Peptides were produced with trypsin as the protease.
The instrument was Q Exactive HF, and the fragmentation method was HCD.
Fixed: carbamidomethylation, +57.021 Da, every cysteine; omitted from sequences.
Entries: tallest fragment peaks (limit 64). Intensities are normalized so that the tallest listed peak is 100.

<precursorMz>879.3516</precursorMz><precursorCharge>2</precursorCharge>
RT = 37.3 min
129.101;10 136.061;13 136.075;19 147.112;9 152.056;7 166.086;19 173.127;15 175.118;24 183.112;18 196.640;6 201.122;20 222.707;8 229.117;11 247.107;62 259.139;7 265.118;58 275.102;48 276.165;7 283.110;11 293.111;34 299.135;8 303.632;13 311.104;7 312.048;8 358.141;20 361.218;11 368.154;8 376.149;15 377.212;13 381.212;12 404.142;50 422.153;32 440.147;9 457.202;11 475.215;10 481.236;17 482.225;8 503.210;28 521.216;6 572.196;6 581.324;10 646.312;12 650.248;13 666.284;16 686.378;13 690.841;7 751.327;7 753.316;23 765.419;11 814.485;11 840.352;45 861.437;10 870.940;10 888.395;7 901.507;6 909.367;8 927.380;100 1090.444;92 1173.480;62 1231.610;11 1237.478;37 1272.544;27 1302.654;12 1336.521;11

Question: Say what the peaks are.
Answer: y1 at 175.118; y2 at 276.165; y3 at 377.212; y5 at 666.284; y6 at 753.316; y7 at 840.352; y8 at 927.380; y9 at 1090.444; y10 at 1237.478; b2 at 293.111; b3 at 422.153; y2-NH3 at 259.139; y8-H2O at 909.367; y10-CH4SO at 1173.480; y11-CH4SO at 1272.544; b2-H2O at 275.102; b3-H2O at 404.142; b4-H2O at 503.210; b5-H2O at 650.248; a2 at 265.118; internal EV-CO at 201.122; internal EV at 229.117; internal VM[Oxidation] at 247.107; internal M[Oxidation]Y-CO at 283.110; internal M[Oxidation]Y at 311.104; internal EVM[Oxidation]-H2O at 358.141; internal EVM[Oxidation] at 376.149; imm(Y) at 136.075

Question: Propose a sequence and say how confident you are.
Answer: EYEVM[Oxidation]YSSSCETTR
Estimated confidence: 99%

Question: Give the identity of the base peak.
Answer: That peak, m/z 927.380, is y8: the last 8 residues (SSSCETTR), charge 1+.